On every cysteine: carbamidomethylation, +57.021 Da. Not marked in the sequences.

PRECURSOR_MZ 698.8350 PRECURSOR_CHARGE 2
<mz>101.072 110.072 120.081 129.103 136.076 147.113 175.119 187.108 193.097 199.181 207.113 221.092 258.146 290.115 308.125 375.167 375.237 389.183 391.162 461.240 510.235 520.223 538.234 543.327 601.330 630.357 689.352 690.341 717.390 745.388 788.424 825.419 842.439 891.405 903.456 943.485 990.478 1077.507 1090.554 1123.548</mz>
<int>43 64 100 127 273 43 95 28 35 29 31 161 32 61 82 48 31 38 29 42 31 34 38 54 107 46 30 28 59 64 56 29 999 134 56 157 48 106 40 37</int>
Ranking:
- YGVSVSDLDGEQK 99%
Formula: C59H93N15O24 | Theoretical neutral mass: 1395.6518 Da | Backbone bonds with an ion: 7 of 12 | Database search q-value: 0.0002 | Source protein: Uncharacterized protein (Tb08.26N11.420, Q581Y7) | Residues: 231-243 | Measured neutral mass: 1395.655 Da | Residues the ladder does not order: Y1-G2, S6-D7, L8-D9, G10-Q12
Marked peaks: 101.07 [immonium Q]; 129.10 [y1-18]; 136.08 [immonium Y]; 147.11 [y1]; 193.10 [a2]; 221.09 [b2]; 258.15 [y2-17]; 389.18 [b4-18]; 461.24 [y4]; 689.35 [y6]; 891.41 [y8]; 990.48 [y9]; 1077.51 [y10]

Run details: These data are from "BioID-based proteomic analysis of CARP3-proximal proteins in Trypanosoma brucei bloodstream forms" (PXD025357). The sample under study is from Trypanosoma brucei. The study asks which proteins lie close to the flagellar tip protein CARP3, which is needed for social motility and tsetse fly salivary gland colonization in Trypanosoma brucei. Sample details: material: cells; time: bloodstream form. Enzyme used for proteolysis: trypsin. Instrument: Q Exactive. Multiply charged fragments may be listed at their singly charged m/z, since the data were charge-deconvoluted.